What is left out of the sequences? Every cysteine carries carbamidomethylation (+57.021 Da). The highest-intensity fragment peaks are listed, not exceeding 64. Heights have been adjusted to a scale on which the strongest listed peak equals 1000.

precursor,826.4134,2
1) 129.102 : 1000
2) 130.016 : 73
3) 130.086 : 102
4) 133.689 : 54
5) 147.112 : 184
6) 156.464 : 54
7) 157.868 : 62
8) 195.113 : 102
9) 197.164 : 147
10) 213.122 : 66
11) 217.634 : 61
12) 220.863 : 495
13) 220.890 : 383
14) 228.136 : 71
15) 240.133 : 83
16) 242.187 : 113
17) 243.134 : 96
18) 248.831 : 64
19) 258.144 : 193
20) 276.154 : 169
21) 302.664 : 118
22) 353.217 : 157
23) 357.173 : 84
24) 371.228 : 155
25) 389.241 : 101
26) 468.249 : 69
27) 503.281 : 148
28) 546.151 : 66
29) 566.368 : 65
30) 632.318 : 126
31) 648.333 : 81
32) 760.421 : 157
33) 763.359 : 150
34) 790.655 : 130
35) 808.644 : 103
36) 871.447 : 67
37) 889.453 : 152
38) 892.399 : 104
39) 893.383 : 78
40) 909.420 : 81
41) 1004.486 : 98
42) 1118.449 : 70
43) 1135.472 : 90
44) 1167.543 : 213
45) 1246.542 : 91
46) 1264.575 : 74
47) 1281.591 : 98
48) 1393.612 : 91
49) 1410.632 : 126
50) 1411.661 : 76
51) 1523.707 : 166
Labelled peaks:
129.102	y1-H2O
1167.543	y9
258.144	y2-H2O
147.112	y1
276.154	y2
1523.707	y12
353.217	b3-H2O
760.421	y6
371.228	b3
889.453	y7
763.359	b6
503.281	y4
1410.632	y11
632.318	y5
242.187	b2
892.399	b7
130.086	y1-NH3
389.241	y3
1004.486	y8
1281.591	y10
243.134	internal LE
1393.612	y11-NH3
357.173	internal LEN
648.333	b5
1264.575	y10-NH3
871.447	y7-H2O
ID: KLENYDEKENLEK
Assignment confidence: 0.99
Share of listed intensity explained: 60%; Species: Plasmodium falciparum; Precursor neutral mass: 1650.812 Da

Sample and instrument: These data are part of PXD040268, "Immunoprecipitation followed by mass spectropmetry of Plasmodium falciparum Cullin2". Organism(s): Plasmodium falciparum 3D7. Conditions of this sample: material: asexual blood-stage parasites (saponin-isolated); genotype: PfCullin-2-cDDHA knock-in (HA-tagged); treatment: bait PfCullin-2-HA; extract: anti-HA immunoprecipitate. The proteins underwent trypsin digestion. Fragmentation was carried out by HCD, with Q Exactive HF as the instrument.